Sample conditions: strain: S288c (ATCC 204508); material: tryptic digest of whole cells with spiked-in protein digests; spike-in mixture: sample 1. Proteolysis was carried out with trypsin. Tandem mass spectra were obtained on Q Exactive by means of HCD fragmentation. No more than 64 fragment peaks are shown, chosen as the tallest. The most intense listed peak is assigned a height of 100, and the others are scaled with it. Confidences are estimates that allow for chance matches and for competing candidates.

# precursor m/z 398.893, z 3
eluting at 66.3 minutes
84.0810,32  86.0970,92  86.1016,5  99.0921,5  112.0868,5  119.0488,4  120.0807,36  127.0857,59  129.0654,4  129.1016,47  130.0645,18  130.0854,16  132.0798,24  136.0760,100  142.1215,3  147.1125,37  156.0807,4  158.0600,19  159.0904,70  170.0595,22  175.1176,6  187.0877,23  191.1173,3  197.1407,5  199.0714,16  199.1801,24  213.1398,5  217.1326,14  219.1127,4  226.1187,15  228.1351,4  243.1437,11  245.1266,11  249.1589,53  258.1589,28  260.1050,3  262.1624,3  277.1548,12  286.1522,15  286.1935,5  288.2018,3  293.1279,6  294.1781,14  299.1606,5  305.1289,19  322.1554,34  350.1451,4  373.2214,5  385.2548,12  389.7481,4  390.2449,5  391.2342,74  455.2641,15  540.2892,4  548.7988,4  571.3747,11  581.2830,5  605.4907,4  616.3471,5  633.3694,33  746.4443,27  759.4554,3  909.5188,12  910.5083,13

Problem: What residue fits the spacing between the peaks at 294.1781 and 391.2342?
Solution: The peaks are 97.0561 apart, matching proline (P) with residue mass 97.0528.

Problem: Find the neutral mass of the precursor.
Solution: The neutral mass is 1193.657 Da, from (m/z − 1.00728) × 3.

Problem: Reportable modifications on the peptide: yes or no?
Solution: No, none to report.

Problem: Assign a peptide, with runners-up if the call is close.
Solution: VWYLNKPFK
P(correct): 0.99

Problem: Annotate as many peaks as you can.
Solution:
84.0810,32[imm(K-NH3)]  86.0970,92[imm(L/I)]  86.1016,5[?]  99.0921,5[?]  112.0868,5[?]  119.0488,4[?]  120.0807,36[imm(F)]  127.0857,59[?]  129.0654,4[?]  129.1016,47[y1-H2O]  130.0645,18[?]  130.0854,16[y1-NH3]  132.0798,24[?]  136.0760,100[imm(Y)]  142.1215,3[?]  147.1125,37[y1]  156.0807,4[?]  158.0600,19[?]  159.0904,70[imm(W)]  170.0595,22[?]  175.1176,6[?]  187.0877,23[?]  191.1173,3[?]  197.1407,5[?]  199.0714,16[?]  199.1801,24[?]  213.1398,5[?]  217.1326,14[int PF-CO]  219.1127,4[?]  226.1187,15[?]  228.1351,4[int LN]  243.1437,11[int NK]  245.1266,11[int PF]  249.1589,53[?]  258.1589,28[a2]  260.1050,3[?]  262.1624,3[?]  277.1548,12[y2-NH3]  286.1522,15[b2]  286.1935,5[?]  288.2018,3[?]  293.1279,6[?]  294.1781,14[y2]  299.1606,5[?]  305.1289,19[?]  322.1554,34[?]  350.1451,4[?]  373.2214,5[y3-H2O]  385.2548,12[?]  389.7481,4[?]  390.2449,5[?]  391.2342,74[y3]  455.2641,15[y7++]  540.2892,4[?]  548.7988,4[?]  571.3747,11[?]  581.2830,5[?]  605.4907,4[?]  616.3471,5[y5-NH3]  633.3694,33[y5]  746.4443,27[y6]  759.4554,3[?]  909.5188,12[y7]  910.5083,13[?]